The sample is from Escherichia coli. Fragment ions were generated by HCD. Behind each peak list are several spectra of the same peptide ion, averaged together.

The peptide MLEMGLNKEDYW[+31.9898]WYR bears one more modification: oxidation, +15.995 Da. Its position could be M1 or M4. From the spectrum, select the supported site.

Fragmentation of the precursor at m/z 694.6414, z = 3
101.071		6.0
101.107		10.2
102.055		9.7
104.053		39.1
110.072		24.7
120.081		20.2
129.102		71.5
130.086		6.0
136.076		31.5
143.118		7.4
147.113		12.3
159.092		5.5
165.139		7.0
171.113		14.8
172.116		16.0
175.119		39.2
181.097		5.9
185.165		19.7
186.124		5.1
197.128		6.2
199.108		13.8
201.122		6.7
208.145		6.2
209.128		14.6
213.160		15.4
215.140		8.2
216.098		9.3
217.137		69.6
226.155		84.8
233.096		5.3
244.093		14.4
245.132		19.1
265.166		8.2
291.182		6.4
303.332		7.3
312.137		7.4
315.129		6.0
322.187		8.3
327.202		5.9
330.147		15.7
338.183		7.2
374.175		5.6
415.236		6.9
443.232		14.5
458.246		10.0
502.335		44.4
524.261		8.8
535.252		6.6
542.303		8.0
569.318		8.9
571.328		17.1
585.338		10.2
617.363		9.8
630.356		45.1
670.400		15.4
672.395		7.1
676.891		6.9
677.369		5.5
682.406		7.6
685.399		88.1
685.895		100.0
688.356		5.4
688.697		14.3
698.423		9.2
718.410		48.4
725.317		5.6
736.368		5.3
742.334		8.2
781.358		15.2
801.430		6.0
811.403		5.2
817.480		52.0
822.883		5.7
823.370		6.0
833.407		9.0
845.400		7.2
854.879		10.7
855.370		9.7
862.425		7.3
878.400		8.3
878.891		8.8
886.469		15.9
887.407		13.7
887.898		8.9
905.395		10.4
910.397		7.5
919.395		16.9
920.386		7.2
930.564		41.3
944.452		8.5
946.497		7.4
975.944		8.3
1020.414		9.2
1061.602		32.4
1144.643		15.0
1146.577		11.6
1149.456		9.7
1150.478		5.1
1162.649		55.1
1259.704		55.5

The ions b2 at 245.132, y12^2+ at 854.879 and y13^2+ at 919.395 fit M4 and not M1. M4 is the modified position, so the peptide reads MLEM[+15.9949]GLNKEDYW[+31.9898]WYR.

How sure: high
Also possible: MLEM[+15.9949]GLNKEDYWW[+31.9898]YR - very low
Matched peaks (best match): 101.107 = K immonium, 102.055 = E immonium, 104.053 = M immonium, 136.076 = Y immonium, 159.092 = W immonium, 175.119 = y1, 217.137 = a2, 245.132 = b2, 338.183 = y2, 374.175 = b3, 524.261 = y3, 742.334 = y4, 781.358 = y11^2+, 822.883 = y12-CH4SO^2+, 854.879 = y12^2+, 855.370 = y12^2+ isotope, 887.407 = y13-CH4SO^2+, 887.898 = y13-CH4SO^2+ isotope, 905.395 = y5, 910.397 = y13-H2O^2+, 919.395 = y13^2+, 975.944 = y14^2+, 1020.414 = y6, 1149.456 = y7, 1150.478 = y7 isotope